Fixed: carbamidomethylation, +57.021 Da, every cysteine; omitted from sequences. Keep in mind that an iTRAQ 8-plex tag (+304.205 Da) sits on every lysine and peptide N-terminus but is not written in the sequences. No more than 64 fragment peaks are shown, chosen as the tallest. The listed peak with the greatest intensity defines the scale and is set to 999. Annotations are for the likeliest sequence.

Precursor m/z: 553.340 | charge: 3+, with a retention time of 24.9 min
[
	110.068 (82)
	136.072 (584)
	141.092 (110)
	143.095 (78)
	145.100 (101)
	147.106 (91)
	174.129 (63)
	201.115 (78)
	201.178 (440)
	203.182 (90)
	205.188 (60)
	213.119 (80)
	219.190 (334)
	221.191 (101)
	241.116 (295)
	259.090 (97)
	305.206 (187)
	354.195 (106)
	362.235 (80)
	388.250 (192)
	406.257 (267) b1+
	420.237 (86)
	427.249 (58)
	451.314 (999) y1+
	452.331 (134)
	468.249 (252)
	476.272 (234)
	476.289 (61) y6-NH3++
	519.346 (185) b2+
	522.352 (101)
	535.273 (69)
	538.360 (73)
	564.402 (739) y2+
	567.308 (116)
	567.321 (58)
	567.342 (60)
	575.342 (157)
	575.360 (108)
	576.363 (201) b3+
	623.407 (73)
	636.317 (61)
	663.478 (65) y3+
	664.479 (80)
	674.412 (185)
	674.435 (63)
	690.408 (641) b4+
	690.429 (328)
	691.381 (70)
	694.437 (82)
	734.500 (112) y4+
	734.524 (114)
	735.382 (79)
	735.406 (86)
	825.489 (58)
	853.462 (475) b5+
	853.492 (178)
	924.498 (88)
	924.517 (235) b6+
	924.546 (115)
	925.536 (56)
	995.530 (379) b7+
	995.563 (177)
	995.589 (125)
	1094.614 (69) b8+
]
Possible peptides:
1. TIGNYAAVLK (0.99)
Modifications: only the fixed ones; Intensity explained: 40%; Precursor neutral mass: 1656.998 Da; Residues the ladder does not order: none

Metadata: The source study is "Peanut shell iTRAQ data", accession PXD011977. The origin of the sample is Arachis hypogaea. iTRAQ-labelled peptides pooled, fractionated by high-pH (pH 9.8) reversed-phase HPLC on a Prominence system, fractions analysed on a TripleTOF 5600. Experimental condition: run type: fraction series; material: shell; extract: high-pH reversed-phase peptide fraction; itraq channels: mixed treatment conditions. enzyme=trypsin. Acquisition was done on TripleTOF 5600.